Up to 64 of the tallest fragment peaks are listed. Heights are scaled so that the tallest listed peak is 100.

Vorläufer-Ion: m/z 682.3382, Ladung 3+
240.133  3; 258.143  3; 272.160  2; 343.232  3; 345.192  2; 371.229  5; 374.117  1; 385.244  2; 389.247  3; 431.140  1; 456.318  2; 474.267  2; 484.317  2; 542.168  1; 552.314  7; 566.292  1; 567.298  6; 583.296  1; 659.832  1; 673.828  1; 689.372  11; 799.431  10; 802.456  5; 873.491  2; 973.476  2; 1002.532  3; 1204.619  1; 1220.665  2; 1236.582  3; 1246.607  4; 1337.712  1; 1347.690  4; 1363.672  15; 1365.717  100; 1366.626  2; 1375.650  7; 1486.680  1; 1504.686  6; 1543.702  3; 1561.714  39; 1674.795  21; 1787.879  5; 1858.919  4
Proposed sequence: VSALLGEEDEEALHYLTR (confidence 99%)
Matched intensity: 49% | Cleavages seen: 15 of 17 | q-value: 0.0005 | Source protein: Protein SET (SET, Q01105) | Residues: 105-122 | Precursor neutral mass: 2043.993 Da | Specificity: one end was not made by the enzyme
Matched peaks: y3 = 389.247, y4 = 552.314, y5 = 689.372, y5(2+) = 345.192, y6 = 802.456, y7 = 873.491, y8 = 1002.532, y9(2+) = 566.292, y10 = 1246.607, y11 = 1375.650, y12 = 1504.686, y13 = 1561.714, y14 = 1674.795, y15 = 1787.879, y16 = 1858.919, y17(2+) = 973.476, b3 = 258.143, b4 = 371.229, b5 = 484.317, y12-H2O = 1486.680, y13-H2O = 1543.702, b3-H2O = 240.133, a4 = 343.232, a5 = 456.318, internal-SAL = 272.160, internal-EED = 374.117, internal-SALL = 385.244, internal-GEED = 431.140

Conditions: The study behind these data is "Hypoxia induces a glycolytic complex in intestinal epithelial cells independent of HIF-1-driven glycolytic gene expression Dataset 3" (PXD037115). The sample was sourced from Homo sapiens. Recorded for this sample: strain: Caco-2; material: cells. Proteins were proteolysed with trypsin. The mass spectrometer used for acquisition was Q Exactive. Processing: isotope clusters collapsed and converted to charge 1; other peaks left as measured.